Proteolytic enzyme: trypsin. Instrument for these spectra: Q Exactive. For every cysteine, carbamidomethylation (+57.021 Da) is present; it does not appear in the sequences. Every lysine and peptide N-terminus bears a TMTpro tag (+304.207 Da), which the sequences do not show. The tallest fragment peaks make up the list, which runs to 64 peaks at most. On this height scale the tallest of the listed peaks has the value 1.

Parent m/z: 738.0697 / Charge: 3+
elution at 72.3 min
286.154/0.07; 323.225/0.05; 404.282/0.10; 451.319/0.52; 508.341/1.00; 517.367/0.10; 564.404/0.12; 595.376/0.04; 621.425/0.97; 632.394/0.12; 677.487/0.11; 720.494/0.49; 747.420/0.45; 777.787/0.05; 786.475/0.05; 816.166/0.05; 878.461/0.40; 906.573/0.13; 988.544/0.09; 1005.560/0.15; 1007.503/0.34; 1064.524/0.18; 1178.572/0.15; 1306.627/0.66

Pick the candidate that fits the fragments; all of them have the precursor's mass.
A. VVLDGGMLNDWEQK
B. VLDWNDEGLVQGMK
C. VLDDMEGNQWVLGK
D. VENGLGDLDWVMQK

VLDDMEGNQWVLGK, listed as C. Totals of matched b and y ions: 2 for A, 4 for B, 14 for C and 2 for D.

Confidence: 0.99
Fragment annotation: 451.319 (y1); 508.341 (y2); 621.425 (y3); 720.494 (y4); 906.573 (y5); 404.282 (b1); 517.367 (b2); 632.394 (b3); 747.420 (b4); 878.461 (b5); 1007.503 (b6); 1064.524 (b7); 1178.572 (b8); 1306.627 (b9); 286.154 (internal WV)